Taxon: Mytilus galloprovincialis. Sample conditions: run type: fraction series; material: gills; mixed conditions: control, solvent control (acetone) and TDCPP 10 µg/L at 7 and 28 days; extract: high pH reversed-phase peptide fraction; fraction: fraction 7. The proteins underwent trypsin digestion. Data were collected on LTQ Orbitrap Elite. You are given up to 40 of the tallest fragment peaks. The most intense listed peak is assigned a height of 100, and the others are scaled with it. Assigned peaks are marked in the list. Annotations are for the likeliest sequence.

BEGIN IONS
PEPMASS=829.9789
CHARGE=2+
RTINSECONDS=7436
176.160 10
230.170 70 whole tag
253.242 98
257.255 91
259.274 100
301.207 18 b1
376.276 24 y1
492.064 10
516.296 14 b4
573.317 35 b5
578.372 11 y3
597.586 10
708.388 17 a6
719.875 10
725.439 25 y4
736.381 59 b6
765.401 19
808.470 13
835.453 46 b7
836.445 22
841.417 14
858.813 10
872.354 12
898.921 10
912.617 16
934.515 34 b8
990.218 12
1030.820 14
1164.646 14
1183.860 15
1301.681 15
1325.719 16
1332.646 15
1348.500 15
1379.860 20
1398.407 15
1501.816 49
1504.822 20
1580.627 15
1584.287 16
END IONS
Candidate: (tmt)-ASGAGYVVFTTK(tmt) - 99%
Calculated mass: 1657.9445 Da | Intensity explained: 34% | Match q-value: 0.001 | Neutral mass: 1657.943 Da | Stretches of unproven order: S2-A4